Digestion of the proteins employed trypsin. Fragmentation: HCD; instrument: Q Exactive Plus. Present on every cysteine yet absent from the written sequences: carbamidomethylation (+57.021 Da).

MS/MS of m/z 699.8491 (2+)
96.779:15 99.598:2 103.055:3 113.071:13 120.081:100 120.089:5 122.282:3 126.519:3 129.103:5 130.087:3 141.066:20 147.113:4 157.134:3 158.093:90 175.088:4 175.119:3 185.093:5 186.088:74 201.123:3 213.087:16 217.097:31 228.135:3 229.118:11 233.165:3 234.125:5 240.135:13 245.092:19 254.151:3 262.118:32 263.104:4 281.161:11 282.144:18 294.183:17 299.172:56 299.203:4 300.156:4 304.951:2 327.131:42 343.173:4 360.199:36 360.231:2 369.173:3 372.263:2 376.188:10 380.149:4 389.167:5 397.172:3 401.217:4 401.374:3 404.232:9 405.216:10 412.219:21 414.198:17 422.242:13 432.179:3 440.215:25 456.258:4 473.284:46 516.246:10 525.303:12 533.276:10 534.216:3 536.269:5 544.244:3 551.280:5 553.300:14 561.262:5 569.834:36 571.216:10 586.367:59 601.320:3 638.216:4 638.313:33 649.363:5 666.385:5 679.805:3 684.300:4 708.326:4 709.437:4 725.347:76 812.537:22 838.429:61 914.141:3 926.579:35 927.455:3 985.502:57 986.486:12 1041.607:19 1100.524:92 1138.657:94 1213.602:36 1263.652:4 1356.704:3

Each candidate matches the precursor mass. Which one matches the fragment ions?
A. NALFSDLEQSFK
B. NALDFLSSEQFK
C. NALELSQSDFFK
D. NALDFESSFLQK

Result: B, NALDFLSSEQFK. Count of matched b and y ions: 8 for A, 14 for B, 6 for C and 9 for D.

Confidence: 0.99
Assigned peaks:
120.08,imm(F)
129.10,y1-H2O
130.09,y1-NH3
147.11,y1
158.09,a2
186.09,b2
201.12,LS internal
229.12,LD internal
263.10,DF internal
281.16,b3-H2O
282.14,b3-NH3
294.18,y2
299.17,b3
300.16,ALD internal
376.19,LDF internal
397.17,b4-NH3
404.23,y3-H2O
405.22,y3-NH3
414.20,b4
422.24,y3
533.28,y4-H2O
544.24,b5-NH3
551.28,y4
561.26,b5
638.31,y5
708.33,y6-NH3
725.35,y6
838.43,y7
985.50,y8
1100.52,y9
1213.60,y10
Probable second peptide in the scan: FNPDNILIIGGAR (2+, m/z 700.39): y1 175.12, b2 262.12, y4 360.20, y5 473.28, y6 586.37, y8 812.54, y9 926.58, y10 1041.61, y11 1138.66